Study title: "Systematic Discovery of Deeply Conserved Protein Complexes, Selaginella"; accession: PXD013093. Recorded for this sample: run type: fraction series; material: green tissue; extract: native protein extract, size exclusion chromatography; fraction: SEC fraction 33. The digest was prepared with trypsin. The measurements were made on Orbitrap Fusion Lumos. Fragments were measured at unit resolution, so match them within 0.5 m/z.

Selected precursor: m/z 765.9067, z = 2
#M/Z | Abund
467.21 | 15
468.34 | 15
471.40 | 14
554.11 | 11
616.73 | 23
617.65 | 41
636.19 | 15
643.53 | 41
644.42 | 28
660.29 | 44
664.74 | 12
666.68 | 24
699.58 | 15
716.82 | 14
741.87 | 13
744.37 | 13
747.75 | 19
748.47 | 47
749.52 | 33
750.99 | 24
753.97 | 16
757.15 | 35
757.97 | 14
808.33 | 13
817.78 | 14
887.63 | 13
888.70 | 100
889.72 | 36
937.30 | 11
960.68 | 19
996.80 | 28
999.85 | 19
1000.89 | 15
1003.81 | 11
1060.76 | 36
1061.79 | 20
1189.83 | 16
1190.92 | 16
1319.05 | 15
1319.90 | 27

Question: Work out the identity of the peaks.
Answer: 471.40 = b4+, 643.53 = b6+, 660.29 = y12++, 716.82 = y13++, 757.15 = precursor-H2O++, 887.63 = b8+, 888.70 = y8+, 889.72 = y8+ M+1, 1003.81 = y9+, 1060.76 = y10+, 1061.79 = y10+ M+1, 1189.83 = y11+, 1319.05 = y12+

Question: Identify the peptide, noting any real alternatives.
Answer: VLEEGDPFGLDIVK
Estimated confidence: near certain

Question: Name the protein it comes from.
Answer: Phosphoglycerate kinase (SELMODRAFT_442818, D8RWD7), residues 432 to 445; the same sequence is also encoded elsewhere (other genes: 1).

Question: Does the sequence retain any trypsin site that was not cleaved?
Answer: No missed sites.

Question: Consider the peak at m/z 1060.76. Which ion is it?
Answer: m/z 1060.76 represents y10+, namely the last 10 residues (GDPFGLDIVK), charge 1+.

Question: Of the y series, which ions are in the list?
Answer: y8, y9, y10, y11, y12 and y13.